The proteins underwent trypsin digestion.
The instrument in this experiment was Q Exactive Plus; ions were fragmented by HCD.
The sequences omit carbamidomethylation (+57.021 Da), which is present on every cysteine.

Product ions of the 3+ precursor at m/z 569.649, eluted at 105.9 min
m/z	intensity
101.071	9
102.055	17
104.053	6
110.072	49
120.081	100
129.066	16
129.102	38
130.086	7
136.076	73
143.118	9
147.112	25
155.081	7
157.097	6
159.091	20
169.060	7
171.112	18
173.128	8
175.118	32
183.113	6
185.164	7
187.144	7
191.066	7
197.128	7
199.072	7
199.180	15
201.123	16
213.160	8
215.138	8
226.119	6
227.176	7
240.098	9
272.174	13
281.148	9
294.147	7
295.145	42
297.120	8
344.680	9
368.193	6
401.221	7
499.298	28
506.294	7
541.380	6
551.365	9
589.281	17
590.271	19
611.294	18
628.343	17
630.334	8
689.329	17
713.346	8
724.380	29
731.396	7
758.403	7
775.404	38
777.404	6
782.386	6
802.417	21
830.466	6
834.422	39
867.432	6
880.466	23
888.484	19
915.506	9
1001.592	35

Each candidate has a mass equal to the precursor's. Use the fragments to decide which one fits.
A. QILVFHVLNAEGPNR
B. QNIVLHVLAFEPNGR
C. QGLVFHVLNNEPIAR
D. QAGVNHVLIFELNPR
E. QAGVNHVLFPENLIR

The peptide is QAGVNHVLIFELNPR (D).

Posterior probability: 99%
What each peak is: 175.118 is y1; 272.174 is y2; 499.298 is y4; 628.343 is y5; 775.404 is y6; 888.484 is y7; 1001.592 is y8; 240.098 is b3-NH3; 589.281 is b6-H2O; 590.271 is b6-NH3; 295.145 is b6-H2O 2+; 689.329 is b7-NH3; 344.680 is b7-H2O 2+; 802.417 is b8-NH3; 401.221 is b8-H2O 2+; 915.506 is b9-NH3; 758.403 is b14-NH3 2+; 101.071 is a1; 129.066 is int. AG; 129.102 is int. GV-CO; 157.097 is int. GV; 185.164 is int. VL-CO; 199.180 is int. LI-CO; 213.160 is int. VL; 227.176 is int. LI; 102.055 is immonium E; 110.072 is immonium H; 120.081 is immonium F